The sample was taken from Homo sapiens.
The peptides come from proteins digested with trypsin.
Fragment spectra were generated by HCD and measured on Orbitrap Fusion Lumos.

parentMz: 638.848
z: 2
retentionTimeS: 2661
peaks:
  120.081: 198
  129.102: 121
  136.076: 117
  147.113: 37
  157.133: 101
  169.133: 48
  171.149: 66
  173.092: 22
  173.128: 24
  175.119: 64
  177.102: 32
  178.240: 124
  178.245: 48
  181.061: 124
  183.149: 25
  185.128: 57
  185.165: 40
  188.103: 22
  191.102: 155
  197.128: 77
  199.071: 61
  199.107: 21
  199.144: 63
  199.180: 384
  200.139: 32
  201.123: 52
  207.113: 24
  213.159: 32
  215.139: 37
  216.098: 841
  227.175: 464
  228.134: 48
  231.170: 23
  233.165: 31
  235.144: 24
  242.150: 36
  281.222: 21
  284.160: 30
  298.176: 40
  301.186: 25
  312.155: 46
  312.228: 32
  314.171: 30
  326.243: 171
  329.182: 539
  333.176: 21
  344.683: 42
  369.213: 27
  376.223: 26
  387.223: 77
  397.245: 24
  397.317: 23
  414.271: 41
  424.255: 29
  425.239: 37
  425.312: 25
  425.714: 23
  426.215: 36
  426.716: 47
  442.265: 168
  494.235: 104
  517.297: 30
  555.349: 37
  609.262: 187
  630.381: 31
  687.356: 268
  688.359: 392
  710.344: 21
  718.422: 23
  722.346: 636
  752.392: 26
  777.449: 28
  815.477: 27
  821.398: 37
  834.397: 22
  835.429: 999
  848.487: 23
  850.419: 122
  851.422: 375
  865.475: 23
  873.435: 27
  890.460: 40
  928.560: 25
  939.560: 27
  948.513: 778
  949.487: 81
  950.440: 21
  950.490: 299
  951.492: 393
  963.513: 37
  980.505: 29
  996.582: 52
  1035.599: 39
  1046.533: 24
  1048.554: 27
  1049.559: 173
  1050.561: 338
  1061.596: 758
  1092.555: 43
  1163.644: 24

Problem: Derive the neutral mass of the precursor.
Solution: Neutral mass: 1275.681 Da; formula: (m/z − 1.00728) × 2.

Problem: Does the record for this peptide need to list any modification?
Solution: No modification to report.

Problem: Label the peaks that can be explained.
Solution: 120.08 immonium F | 188.10 a2 | 199.07 b2-NH3 | 199.18 internal LL-CO | 216.10 b2 | 227.18 internal LL | 242.15 internal QL | 301.19 a3 | 312.16 b3-NH3 | 329.18 b3 | 414.27 a4 | 424.26 b4-H2O | 425.24 b4-NH3 | 442.27 b4 | 494.24 y4 | 555.35 b5 | 609.26 y5 | 722.35 y6 | 835.43 y7 | 939.56 b8 | 948.51 y8 | 996.58 b9 | 1061.60 y9

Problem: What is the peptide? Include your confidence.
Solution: SQLLILDRGFD
How sure: 0.95

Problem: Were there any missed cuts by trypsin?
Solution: Yes; the enzyme missed 1, after R8.